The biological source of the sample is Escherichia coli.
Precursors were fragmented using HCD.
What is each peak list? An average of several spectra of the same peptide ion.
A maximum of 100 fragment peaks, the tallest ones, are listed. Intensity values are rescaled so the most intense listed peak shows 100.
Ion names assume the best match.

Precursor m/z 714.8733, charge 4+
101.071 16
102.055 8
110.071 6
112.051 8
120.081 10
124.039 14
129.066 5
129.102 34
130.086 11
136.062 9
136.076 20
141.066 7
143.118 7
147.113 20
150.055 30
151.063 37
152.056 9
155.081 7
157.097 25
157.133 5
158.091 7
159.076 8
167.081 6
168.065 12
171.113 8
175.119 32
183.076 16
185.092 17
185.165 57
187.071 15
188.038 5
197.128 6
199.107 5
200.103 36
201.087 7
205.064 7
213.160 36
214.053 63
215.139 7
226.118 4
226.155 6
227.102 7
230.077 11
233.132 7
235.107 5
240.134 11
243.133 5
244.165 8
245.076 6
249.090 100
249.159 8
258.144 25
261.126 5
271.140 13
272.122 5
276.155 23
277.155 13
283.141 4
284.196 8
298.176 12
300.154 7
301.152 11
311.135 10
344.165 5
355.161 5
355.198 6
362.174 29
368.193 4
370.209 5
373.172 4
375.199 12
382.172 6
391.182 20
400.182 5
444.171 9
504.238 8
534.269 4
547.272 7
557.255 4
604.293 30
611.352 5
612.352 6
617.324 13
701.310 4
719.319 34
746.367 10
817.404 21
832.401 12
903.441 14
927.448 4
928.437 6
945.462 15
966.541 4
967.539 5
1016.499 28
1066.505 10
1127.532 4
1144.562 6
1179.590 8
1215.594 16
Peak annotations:
147.113,y1 +K
276.155,y2 +E
391.182,y3 +D
547.272,y5 +GV
604.293,y6 +G
719.319,y7 +N[+0.9840]
832.401,y8 +I
903.441,y9 +A
1066.505,y10 +Y
1179.590,y11 +L
129.102,y1-H2O
130.086,y1-NH3
258.144,y2-H2O
373.172,y3-H2O
701.310,y7-H2O
101.071,a1
230.077,internal-N[+0.9840]GG
272.122,internal-GVD
300.154,internal-AIN[+0.9840]
370.209,internal-ANLA
102.055,Imm-E
120.081,Imm-F
136.076,Imm-Y
Putative IDs: {"QMQFFGARANLAKTLLYAIN[+0.9840]GGVDEK": "fairly confident"}
Calculated mass: 2855.4640 Da
Organism: Escherichia coli